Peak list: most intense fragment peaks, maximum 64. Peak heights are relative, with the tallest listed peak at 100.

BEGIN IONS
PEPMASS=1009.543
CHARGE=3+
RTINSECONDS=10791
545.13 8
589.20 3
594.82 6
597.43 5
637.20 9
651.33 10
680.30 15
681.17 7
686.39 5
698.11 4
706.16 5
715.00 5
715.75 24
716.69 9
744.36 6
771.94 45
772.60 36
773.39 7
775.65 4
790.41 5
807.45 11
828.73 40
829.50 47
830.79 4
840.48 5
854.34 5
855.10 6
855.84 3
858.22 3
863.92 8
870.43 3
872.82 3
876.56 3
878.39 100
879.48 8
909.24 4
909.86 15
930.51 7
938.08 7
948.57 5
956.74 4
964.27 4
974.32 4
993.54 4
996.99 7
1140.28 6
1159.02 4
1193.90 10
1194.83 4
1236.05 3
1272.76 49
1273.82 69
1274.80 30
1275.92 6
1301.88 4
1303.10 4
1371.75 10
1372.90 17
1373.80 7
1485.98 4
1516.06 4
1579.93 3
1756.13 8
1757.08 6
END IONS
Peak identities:
* 637.20 = y11++
* 651.33 = b10++
* 686.39 = y12++
* 715.75 = b12++
* 771.94 = b13++
* 807.45 = b5
* 828.73 = b14++
* 878.39 = b15++
* 1272.76 = y11
* 1273.82 = a10
* 1301.88 = b10
* 1371.75 = y12
* 1579.93 = y14-H2O
ID: [TMT6plex]-M[Oxidation]DDVTPQGVLGAILVPQGDMTLELIR (prob. 0.60)
Measured neutral mass: 3025.607 Da

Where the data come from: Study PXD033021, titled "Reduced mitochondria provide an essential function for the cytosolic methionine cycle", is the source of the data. The material is from Paratrimastix pyriformis. Sample conditions: material: cells; tmt channels: differential centrifugation subcellular fractions (LOPIT). Enzymatic digestion was performed using trypsin. Fragmentation: CID; instrument: Orbitrap Fusion. MS2 resolution: low (0.5 m/z tolerance).